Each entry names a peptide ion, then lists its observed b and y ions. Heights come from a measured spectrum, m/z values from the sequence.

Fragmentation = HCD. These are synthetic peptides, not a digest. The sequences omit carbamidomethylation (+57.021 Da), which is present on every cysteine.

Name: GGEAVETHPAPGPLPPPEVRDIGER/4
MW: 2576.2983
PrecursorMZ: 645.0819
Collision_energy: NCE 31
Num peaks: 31
115.050 68 b2
175.119 65 y1
244.093 155 b3
315.130 104 b4
414.198 20 b5
422.226 95 y11+++
422.735 72 y7++
474.267 71 y4
511.279 17 y14+++
535.783 22 y9++
543.630 89 y15+++
552.259 36 b12++
567.309 27 y16+++
584.309 99 y10++
589.294 35 y5
599.660 27 y17+++
632.836 563 y11++
645.346 999 y18+++
679.029 52 y19+++
689.378 68 y12++
722.043 138 y20+++
737.904 77 y13++
755.066 215 y21+++
766.415 81 y14++
778.745 171 y22+++
814.941 251 y15++
821.759 40 y23+++
850.460 62 y16++
898.986 280 y17++
949.437 27 b10
1103.512 37 b12

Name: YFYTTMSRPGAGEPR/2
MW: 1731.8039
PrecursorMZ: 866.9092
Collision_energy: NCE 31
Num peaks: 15
175.119 98 y1
272.172 999 y2
311.139 122 b2
420.228 18 y8++
463.744 19 y9++
474.202 34 b3
529.264 18 y10++
529.273 18 y5
579.788 28 y11++
683.347 235 y7
785.378 18 y14++
1050.471 107 b8
1332.604 28 b12
1461.647 605 b13
1558.699 22 b14

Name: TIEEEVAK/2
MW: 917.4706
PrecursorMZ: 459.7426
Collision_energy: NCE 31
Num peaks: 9
147.113 171 y1
215.139 245 b2
218.150 122 y2
317.218 70 y3
409.219 58 y7++
446.261 86 y4
575.304 156 y5
704.346 999 y6
817.430 86 y7

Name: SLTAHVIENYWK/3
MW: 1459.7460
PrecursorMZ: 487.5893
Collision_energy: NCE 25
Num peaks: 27
147.113 36 y1
201.123 165 b2
248.631 1 y3++
255.637 3 b5++
302.171 7 b3
305.171 4 b6++
333.192 32 y2
361.713 1 b7++
426.716 7 y6++
476.250 11 y7++
496.255 14 y3
510.267 12 b5
544.780 309 y8++
580.298 78 y9++
609.336 16 b6
610.298 35 y4
630.822 999 y10++
657.828 1 b11++
687.364 65 y11++
722.420 3 b7
739.341 69 y5
851.462 3 b8
852.425 107 y6
951.493 66 y7
965.505 3 b9
1088.552 9 y8
1128.568 2 b10

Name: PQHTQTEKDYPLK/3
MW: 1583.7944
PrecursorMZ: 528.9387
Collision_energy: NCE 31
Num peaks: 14
147.113 924 y1
226.119 731 b2
260.197 393 y2
357.250 237 y3
363.178 209 b3
497.266 696 y8++
533.252 155 b9++
611.819 232 y10++
614.783 376 b10++
663.310 148 b11++
680.349 999 y11++
693.331 219 b6
719.852 157 b12++
744.378 261 y12++

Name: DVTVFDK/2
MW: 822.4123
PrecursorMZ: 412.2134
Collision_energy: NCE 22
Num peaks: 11
147.113 22 y1
215.103 227 b2
262.140 50 y2
305.166 23 y5++
316.150 34 b3
354.700 9 y6++
409.208 175 y3
415.219 3 b4
508.277 116 y4
609.324 999 y5
708.393 3 y6

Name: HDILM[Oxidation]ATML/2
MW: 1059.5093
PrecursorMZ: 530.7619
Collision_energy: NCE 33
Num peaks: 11
132.102 999 y1
253.093 258 b2
263.142 380 y2
313.652 637 b5++
349.171 77 b6++
366.177 318 b3
399.694 175 b7++
479.261 777 b4
626.297 483 b5
697.334 369 b6
798.381 327 b7